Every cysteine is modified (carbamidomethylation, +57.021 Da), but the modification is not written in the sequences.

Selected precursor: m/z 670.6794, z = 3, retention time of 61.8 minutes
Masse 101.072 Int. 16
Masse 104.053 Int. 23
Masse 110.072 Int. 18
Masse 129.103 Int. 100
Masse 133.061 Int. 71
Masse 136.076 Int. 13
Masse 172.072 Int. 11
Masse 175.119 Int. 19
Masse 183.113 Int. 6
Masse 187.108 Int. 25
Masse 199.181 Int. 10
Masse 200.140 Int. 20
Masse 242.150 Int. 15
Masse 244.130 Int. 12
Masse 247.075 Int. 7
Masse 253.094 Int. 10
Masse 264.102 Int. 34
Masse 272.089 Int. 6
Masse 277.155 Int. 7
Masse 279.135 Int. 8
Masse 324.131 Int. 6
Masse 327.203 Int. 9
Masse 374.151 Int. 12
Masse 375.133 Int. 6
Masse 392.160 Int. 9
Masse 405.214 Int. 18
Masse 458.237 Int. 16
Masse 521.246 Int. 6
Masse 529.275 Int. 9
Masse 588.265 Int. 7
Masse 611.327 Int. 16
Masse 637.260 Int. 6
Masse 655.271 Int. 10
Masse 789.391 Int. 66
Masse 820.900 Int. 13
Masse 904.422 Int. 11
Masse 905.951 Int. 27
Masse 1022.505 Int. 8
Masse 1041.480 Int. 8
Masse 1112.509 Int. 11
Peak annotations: 175.12 is y1, 458.24 is y4, 529.28 is y5, 789.39 is y7, 904.42 is y8, 1041.48 is y9, 521.25 is y9(2+), 1112.51 is y10, 820.90 is y15(2+), 905.95 is y17(2+), 200.14 is b2, 611.33 is b12(2+), 183.11 is b2-NH3, 253.09 is internal HD, 324.13 is internal AHD, 101.07 is immonium Q, 104.05 is immonium M, 110.07 is immonium H, 136.08 is immonium Y
Assignment: AKGLGMQVIAHDPYAPADR (confidence 0.99)
Formula: C88H140N26O26S | Precursor mass error: +0.5 ppm | Backbone bonds with an ion: 9 of 18 | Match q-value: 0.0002 | From protein: D-3-phosphoglycerate dehydrogenase (AXG93_1333s1150, A0A176WQX5) | Protein's organism: Marchantia polymorpha | Precursor neutral mass: 2009.016 Da | Order not shown by the fragments: A1-K2, G3-L4, G5-I9, P13-Y14, P16-D18

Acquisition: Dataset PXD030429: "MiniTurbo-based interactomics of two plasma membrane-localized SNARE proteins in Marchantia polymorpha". This one is from Marchantia polymorpha. Enzyme: trypsin. Tandem mass spectra were obtained on Q Exactive by means of HCD fragmentation.